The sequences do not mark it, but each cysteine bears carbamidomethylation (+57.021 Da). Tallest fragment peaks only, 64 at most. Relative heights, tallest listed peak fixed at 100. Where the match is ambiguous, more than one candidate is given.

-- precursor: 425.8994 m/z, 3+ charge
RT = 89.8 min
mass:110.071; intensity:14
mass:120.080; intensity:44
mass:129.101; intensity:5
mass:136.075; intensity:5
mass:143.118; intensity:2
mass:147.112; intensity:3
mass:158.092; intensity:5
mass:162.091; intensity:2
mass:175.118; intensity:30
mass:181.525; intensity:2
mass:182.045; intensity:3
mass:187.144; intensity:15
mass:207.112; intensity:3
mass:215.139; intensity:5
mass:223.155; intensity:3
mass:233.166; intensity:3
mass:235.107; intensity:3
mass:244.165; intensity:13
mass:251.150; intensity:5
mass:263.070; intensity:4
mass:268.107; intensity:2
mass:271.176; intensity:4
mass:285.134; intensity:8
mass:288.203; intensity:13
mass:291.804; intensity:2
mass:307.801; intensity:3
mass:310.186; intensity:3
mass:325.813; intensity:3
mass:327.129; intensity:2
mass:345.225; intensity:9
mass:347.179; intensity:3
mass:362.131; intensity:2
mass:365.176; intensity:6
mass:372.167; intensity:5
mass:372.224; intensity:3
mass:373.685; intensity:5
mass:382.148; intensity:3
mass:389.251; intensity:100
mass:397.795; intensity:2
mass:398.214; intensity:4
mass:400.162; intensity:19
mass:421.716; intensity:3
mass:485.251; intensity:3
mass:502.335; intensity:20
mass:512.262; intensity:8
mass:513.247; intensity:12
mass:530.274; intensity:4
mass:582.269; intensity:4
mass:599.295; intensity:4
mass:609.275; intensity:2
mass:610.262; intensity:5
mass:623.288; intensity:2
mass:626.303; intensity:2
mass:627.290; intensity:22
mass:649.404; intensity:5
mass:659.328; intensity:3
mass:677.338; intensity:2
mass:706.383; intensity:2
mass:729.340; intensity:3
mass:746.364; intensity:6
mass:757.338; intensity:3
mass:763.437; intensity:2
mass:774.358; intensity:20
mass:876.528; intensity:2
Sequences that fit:
  N[Deamidated]FHINFITLR - high, 98%
Elemental formula: C60H90N16O15; Theoretical neutral mass: 1274.6772 Da; Precursor mass error: -0.6 ppm; Matched intensity: 78%; Backbone bonds with an ion: 7 of 9; Source protein: TPM domain-containing protein (KIW84_064017, A0A9D4WBK9); Measured neutral mass: 1274.676 Da
Annotated peaks: 175.118 (y1) | 288.203 (y2) | 389.251 (y3) | 502.335 (y4) | 649.404 (y5) | 876.528 (y7) | 400.162 (b3) | 513.247 (b4) | 627.290 (b5) | 774.358 (b6) | 158.092 (y1-NH3) | 271.176 (y2-NH3) | 372.224 (y3-NH3) | 382.148 (b3-H2O) | 609.275 (b5-H2O) | 610.262 (b5-NH3) | 757.338 (b6-NH3) | 235.107 (a2) | 372.167 (a3) | 485.251 (a4) | 599.295 (a5) | 746.364 (a6) | 187.144 (internal-IT-CO) | 215.139 (internal-IT) | 223.155 (internal-HI-CO) | 251.150 (internal-HI) | 285.134 (internal-FH) | 512.262 (internal-FHIN) | 110.071 (imm H) | 120.080 (imm F)

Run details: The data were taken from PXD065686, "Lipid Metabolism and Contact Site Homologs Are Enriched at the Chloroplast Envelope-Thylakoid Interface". Origin (species): Lathyrus oleraceus. Experimental condition: material: chloroplast membrane fraction; extract: sucrose gradient membrane fraction, in-gel tryptic digest. For digestion, trypsin was used. Tandem mass spectra were obtained on Orbitrap Eclipse.